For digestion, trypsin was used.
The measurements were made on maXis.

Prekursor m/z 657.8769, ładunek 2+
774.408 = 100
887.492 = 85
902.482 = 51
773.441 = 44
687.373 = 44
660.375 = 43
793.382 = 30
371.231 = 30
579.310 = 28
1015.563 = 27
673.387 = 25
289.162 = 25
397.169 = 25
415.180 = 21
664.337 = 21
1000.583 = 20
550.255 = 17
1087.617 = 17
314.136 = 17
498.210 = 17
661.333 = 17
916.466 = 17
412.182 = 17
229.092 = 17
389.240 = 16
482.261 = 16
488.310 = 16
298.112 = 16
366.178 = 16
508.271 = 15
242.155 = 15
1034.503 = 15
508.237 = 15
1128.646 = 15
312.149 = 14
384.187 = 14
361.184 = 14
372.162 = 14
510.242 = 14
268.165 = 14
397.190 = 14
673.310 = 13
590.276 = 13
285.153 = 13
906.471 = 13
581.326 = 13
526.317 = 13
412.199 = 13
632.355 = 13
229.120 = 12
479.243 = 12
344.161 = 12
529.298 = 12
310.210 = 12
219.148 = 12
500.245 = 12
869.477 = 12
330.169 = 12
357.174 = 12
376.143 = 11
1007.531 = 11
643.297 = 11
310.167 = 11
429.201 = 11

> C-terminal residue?
Lysine, i.e. K.

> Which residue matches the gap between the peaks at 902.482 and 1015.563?
The residue mass of leucine or isoleucine (L/I) is 113.084, which matches the gap of 113.081.

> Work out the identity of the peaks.
- y3+, 389.240
- y4+, 488.310
- y7+, 773.441
- y8+, 902.482
- y9+, 1015.563
- y10+, 1128.646
- y3-H2O+, 371.231
- b6-H2O+, 581.326

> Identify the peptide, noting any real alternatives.
VSLLEGEVVELK (confidence 0.99)
Likely interfering peptide: NNSLLSGIIDGGR (2+), giving b2+ 229.092, y3+ 289.162, y8+ 774.408, y9+ 887.492, y10+ 1000.583, y11+ 1087.617